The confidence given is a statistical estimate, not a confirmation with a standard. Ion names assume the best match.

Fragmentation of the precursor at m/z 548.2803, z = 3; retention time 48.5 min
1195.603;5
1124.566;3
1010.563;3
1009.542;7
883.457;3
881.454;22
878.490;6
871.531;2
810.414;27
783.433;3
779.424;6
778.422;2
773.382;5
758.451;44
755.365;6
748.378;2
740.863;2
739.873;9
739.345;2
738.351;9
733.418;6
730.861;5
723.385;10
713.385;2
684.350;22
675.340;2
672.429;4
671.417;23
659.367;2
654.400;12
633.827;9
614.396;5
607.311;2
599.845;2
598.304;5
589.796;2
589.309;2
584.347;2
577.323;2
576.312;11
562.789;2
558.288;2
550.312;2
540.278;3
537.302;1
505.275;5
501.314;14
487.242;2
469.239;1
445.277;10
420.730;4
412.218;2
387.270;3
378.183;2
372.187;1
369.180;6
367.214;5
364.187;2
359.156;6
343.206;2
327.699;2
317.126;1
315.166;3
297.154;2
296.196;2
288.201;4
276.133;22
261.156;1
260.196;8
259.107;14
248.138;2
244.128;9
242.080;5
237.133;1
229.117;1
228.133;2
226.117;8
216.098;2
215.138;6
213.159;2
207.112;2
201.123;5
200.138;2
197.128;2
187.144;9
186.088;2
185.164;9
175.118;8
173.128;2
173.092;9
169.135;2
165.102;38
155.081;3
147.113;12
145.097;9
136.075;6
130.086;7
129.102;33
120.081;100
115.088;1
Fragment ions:
147.113 y1
260.196 y2
445.277 y4
576.312 y5
723.385 y6
810.414 y7
881.454 y8
1009.542 y9
505.275 y9²⁺
1124.566 y10
562.789 y10²⁺
1195.603 y11
598.304 y11²⁺
633.827 y12²⁺
684.350 y13²⁺
748.378 y14²⁺
276.133 b2
129.102 y1-H2O
130.086 y1-NH3
589.309 y11-H2O²⁺
589.796 y11-NH3²⁺
675.340 y13-H2O²⁺
739.873 y14-NH3²⁺
259.107 b2-NH3
248.138 a2
145.097 int TA-CO
155.081 int TA-H2O
173.092 int TA
186.088 int GQ
200.138 int KA
244.128 int DK
315.166 int ADK
317.126 int MGQ
359.156 int TAAD
372.187 int QTAA
120.081 Imm-F
Ranked matches:
1. FQTAADKASFMGQLK	0.99
Elemental formula: C73H115N19O22S | Calculated monoisotopic mass: 1641.8185 Da | Share of listed intensity explained: 54% | Cleavages seen: 13 of 14 | From protein: 60S ribosomal protein L3 (A0A7M7HF12) | Organism: Nasonia vitripennis
Apparently also in the isolation window: QATKDAGTISGLNVLR/3 at m/z 548.64, with y1 175.118, y2 288.201, y3 387.270, y4 501.314, y5 614.396, y6 671.417, y7 758.451, y8 871.531

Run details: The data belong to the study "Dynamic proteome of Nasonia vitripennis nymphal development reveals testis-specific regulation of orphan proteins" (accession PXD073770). Taxon: Nasonia vitripennis. Peptides were generated by digestion with trypsin. Recorded on Q Exactive HF.